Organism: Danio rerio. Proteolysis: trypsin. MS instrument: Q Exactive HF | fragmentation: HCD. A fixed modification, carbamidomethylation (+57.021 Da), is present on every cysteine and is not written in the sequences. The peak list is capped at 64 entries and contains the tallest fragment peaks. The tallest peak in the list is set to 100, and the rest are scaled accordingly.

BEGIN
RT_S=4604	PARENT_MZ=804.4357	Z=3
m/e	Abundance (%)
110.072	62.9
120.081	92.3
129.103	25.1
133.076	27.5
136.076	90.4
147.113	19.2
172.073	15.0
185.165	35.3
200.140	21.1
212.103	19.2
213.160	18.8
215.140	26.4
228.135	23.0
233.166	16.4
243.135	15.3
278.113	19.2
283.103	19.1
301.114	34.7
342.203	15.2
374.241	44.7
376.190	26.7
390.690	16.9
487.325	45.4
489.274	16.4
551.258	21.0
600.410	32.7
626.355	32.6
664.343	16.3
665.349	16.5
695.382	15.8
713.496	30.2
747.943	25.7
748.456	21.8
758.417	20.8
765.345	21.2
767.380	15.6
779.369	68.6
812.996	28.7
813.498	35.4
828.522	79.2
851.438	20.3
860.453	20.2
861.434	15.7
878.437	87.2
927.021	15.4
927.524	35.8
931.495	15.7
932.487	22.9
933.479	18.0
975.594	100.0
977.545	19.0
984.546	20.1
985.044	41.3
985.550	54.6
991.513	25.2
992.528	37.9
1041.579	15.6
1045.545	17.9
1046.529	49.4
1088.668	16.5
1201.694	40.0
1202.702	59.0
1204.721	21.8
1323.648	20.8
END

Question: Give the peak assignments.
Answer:
147.11	y1 +K
374.24	y3 +NL
487.33	y4 +L
600.41	y5 +L
713.50	y6 +L
828.52	y7 +D
975.59	y8 +F
1088.67	y9 +L
213.16	b2 +LV
626.36	b6
860.45	b8 +SF
931.50	b9 +A
1046.53	b10 +D
129.10	y1-H2O
695.38	b7-H2O
185.17	a2
301.11	GDQ internal
342.20	DLL internal
376.19	LFD internal
489.27	LFDL internal
120.08	immonium F
136.08	immonium Y

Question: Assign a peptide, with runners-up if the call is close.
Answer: LVGDQISFADYNLFDLLLNLK (prob. 99%)

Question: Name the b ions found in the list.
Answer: b2, b6, b8, b9 and b10.

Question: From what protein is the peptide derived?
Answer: Glutathione S-transferase (gstp1.2, Q9DDU5), residues 142 to 162.